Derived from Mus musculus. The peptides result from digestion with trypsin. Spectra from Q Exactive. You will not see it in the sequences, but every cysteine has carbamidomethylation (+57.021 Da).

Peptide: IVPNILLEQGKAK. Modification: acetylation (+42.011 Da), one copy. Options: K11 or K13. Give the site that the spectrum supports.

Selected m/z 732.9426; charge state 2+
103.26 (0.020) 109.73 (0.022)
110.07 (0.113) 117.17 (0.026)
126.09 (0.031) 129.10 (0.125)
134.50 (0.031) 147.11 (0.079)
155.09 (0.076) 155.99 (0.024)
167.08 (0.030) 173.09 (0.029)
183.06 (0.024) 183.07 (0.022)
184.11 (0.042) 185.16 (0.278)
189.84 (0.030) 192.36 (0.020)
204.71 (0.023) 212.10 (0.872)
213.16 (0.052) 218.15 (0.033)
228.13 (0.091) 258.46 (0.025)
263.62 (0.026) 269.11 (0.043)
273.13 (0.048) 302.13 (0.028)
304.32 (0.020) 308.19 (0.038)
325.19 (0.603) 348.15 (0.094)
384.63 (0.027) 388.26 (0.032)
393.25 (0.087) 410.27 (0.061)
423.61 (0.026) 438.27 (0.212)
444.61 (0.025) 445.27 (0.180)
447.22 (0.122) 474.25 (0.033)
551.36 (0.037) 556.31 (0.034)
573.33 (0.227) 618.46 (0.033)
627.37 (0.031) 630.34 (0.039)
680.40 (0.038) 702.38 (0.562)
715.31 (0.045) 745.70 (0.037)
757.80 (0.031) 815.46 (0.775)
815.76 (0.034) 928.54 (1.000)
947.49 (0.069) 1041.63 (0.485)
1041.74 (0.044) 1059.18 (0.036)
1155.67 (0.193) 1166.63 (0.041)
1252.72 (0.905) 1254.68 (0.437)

Modified at K11: IVPNILLEQGK(+42.01)AK. Supporting ion data: y1 at 147.11 and y2 at 218.15. Fit: K11, not K13.

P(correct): 99%
Fragment assignments: immonium K(ac)-NH3 at 126.09; y1-H2O at 129.10; y1 at 147.11; int PN-CO at 184.11; a2 at 185.16; int PN at 212.10; b2 at 213.16; y2 at 218.15; int NI at 228.13; int PNI at 325.19; y3 at 388.26; int PNIL at 438.27; y4 at 445.27; int PNILL at 551.36; y5-NH3 at 556.31; y5 at 573.33; int PNILLE at 680.40; y6 at 702.38; y7 at 815.46; y8 at 928.54; y9 at 1041.63; y10 at 1155.67; y11 at 1252.72